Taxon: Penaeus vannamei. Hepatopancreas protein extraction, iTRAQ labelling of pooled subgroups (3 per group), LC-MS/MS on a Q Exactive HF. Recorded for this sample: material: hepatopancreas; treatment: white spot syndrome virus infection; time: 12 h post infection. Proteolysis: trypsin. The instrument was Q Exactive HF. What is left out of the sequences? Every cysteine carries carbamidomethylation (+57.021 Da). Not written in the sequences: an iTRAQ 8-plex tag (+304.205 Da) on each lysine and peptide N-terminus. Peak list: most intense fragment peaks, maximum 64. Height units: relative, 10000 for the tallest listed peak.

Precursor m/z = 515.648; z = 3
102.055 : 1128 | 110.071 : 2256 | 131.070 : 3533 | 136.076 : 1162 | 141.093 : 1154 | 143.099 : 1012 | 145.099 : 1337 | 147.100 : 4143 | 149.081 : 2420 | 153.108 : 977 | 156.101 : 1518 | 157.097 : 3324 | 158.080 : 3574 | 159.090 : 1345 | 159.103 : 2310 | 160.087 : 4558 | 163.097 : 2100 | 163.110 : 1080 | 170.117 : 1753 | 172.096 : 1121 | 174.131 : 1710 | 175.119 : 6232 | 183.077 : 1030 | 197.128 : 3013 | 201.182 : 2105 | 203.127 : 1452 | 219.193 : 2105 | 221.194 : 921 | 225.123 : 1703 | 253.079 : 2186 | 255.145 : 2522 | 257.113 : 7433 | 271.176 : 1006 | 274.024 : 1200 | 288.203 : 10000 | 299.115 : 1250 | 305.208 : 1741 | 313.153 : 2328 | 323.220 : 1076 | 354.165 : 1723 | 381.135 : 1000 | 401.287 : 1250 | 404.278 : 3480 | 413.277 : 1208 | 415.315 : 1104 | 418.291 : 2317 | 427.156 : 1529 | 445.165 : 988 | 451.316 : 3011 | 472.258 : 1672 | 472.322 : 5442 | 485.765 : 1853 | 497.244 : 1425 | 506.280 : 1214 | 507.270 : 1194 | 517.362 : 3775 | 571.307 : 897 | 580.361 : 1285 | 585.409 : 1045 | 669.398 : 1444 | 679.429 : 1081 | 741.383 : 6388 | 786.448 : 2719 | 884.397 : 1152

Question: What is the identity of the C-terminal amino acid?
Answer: R (arginine).

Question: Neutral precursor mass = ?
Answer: Evaluating 3 × (m/z − 1.00728) gives 1543.922 Da.

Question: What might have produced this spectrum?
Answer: VLIEPSINSIR
Assignment confidence: 0.95

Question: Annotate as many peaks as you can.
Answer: 102.055 [E immonium] | 175.119 [y1] | 271.176 [y2-NH3] | 288.203 [y2] | 404.278 [b1] | 472.258 [y4-NH3] | 506.280 [y9-NH3^2] | 517.362 [b2] | 786.448 [y7]

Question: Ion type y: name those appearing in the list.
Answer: y1, y2 and y7.

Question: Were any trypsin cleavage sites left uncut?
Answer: None present.

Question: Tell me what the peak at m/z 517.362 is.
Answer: m/z 517.362 is b2: the first 2 residues (VL), charge 1+.

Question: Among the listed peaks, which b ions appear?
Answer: b1 and b2.